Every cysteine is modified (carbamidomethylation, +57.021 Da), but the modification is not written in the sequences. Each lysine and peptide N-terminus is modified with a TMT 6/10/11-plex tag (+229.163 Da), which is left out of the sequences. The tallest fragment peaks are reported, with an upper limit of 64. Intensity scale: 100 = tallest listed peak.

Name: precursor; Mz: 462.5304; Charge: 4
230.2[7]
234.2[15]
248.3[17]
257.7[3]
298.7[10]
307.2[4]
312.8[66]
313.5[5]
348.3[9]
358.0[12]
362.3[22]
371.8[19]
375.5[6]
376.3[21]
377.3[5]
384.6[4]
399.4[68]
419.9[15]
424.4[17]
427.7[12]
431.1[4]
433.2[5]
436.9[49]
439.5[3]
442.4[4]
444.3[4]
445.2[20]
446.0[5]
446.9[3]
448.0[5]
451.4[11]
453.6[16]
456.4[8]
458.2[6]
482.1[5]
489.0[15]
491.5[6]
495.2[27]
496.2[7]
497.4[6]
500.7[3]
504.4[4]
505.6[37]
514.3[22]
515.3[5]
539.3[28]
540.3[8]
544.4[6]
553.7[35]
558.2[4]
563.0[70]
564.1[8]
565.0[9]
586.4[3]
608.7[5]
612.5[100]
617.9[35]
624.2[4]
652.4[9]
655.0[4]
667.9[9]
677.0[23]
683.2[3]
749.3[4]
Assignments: 376.3 -> y1 +K | 539.3 -> y2 +Y | 652.4 -> y3 +L | 505.6 -> y4++ +K | 563.0 -> y5++ +D | 612.5 -> y6++ +V | 677.0 -> y7++ +E | 495.2 -> b2 +QH | 248.3 -> b2++ | 624.2 -> b3 +E | 312.8 -> b3++ | 362.3 -> b4++ +V | 419.9 -> b5++ +D | 399.4 -> b6+++ +K | 655.0 -> b7++ +L | 436.9 -> b7+++ | 377.3 -> y1 iso1 | 496.2 -> b2 iso1 | 540.3 -> y2 iso1
Candidates, best first: {"QHEVDKLYK": 0.99}
Mods: only the fixed ones
Error: +0.2 ppm
Intensity explained: 59%
Bond coverage: 7 of 8
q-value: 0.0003
Protein: Vacuolar protein sorting-associated protein 33B (VPS33B, Q9H267)
Residues: 60-68
Precursor neutral mass: 1846.092 Da
Order not fixed by the main ion series: Q1-H2

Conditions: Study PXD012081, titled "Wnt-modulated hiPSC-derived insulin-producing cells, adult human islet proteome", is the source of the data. Sampled organism(s): Homo sapiens. Conditions of this sample: run type: fraction series; material: hiPSC-derived pancreatic endocrine cells and adult pancreatic islets (mixed in TMT pool); extract: basic pH reversed-phase peptide fraction. Digestion: trypsin. MS instrument: Orbitrap Fusion | fragmentation: CID. MS2 resolution: low (0.5 m/z tolerance).